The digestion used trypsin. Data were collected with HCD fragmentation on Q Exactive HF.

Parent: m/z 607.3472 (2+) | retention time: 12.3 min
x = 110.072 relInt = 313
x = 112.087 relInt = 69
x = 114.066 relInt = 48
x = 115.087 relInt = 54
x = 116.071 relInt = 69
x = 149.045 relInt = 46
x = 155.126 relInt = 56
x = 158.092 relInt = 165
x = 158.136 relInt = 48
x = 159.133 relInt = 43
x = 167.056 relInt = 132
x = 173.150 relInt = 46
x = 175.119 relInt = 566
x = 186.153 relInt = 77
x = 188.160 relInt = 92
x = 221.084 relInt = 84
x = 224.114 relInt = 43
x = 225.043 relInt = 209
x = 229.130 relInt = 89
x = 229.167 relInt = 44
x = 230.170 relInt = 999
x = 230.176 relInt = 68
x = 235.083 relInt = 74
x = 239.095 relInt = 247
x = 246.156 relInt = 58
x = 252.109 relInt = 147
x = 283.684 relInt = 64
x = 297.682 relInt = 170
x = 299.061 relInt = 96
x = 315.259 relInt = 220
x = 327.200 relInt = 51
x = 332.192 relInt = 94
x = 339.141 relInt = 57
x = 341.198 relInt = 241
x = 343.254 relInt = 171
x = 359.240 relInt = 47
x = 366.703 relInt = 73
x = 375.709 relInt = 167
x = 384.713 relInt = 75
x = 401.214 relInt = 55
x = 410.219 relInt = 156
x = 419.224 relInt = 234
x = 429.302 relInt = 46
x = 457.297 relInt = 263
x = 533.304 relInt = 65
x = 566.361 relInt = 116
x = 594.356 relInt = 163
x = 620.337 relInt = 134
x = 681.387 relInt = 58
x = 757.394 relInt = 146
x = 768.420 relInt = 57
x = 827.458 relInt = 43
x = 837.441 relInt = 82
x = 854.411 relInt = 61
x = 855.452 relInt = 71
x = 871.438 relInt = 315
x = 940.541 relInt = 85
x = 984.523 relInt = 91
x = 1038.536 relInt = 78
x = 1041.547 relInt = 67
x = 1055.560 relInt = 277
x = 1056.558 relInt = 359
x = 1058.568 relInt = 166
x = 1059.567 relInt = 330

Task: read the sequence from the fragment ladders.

Neutral precursor mass: 1212.680 Da, from m/z 607.3472 at charge 2+.

Take water plus a proton (19.018) as the start and read the y series from the C-terminus:
y1 175.119: +156.101 = R
y2 246.156: +71.037 = A
y3 359.240: +113.084 = L/I
y5 533.304: +174.064 = a gap consistent with S + S
y6 620.337: +87.033 = S
y7 757.394: +137.057 = H
y8 871.438: +114.044 = N
The gap from the last y ion to the whole peptide (MH+) is 342.25, which corresponds to L/I with the terminal +229.16

Stepping through the b ions from the N-terminus, beginning from a proton (1.007):
b1 343.254: +342.247 = L/I with the terminal +229.16
b2 457.297: +114.043 = N
b3 594.356: +137.059 = H
b4 681.387: +87.031 = S
b5 768.420: +87.033 = S
b6 855.452: +87.032 = S
Step from the last b ion to MH+ less water: 340.22 = a gap (residues unknown)

So the match is (tmt)-INHSSSLAR, and its mass works out to 1212.678 Da. Note that the steps do not separate L from I.

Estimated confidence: 99%
Identified fragments: [(175.12, "y1+"), (246.16, "y2+"), (359.24, "y3+"), (533.30, "y5+"), (620.34, "y6+"), (757.39, "y7+"), (871.44, "y8+"), (343.25, "b1+"), (457.30, "b2+"), (594.36, "b3+"), (681.39, "b4+"), (341.20, "b4++"), (768.42, "b5+"), (384.71, "b5++"), (855.45, "b6+"), (158.09, "y1-NH3+"), (229.13, "y2-NH3+"), (854.41, "y8-NH3+"), (332.19, "b4-H2O++"), (375.71, "b5-H2O++"), (837.44, "b6-H2O+"), (419.22, "b6-H2O++"), (315.26, "a1+"), (429.30, "a2+"), (566.36, "a3+"), (827.46, "a6+"), (224.11, "NH-CO internal"), (252.11, "NH internal"), (339.14, "NHS internal"), (110.07, "imm H"), (112.09, "imm R-NH3"), (230.17, "whole tag")]